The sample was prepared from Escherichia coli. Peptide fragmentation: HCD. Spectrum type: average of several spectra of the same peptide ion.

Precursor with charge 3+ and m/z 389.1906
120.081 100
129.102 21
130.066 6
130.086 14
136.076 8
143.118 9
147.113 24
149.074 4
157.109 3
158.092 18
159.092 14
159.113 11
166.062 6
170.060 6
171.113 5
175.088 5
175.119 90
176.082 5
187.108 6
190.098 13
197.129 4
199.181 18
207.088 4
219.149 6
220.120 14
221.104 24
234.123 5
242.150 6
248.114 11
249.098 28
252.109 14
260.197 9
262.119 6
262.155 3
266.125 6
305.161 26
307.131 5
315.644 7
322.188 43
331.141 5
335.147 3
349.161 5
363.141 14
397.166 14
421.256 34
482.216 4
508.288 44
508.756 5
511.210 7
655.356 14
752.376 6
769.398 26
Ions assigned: 175.119 y1, 322.188 y2, 421.256 y3, 508.288 y4, 655.356 y5, 769.398 y6, 397.166 b3, 511.210 b4, 157.109 y1-18, 158.092 y1-17, 305.161 y2-17, 752.376 y6-17, 508.756 y8-18^2+, 159.113 SV-28 internal, 187.108 SV internal, 234.123 NF-28 internal, 252.109 HN internal, 262.119 NF internal, 266.125 QH internal, 120.081 imm(F)
Candidate peptides: {"MQHNFSVFR": "99%"}
PTMs: none
Elemental formula: C52H76N16O13S
From protein: Succinate dehydrogenase flavoprotein subunit (sdhA, P0AC41)
Location: 467-475
Residues whose order the peaks leave open: M1-H3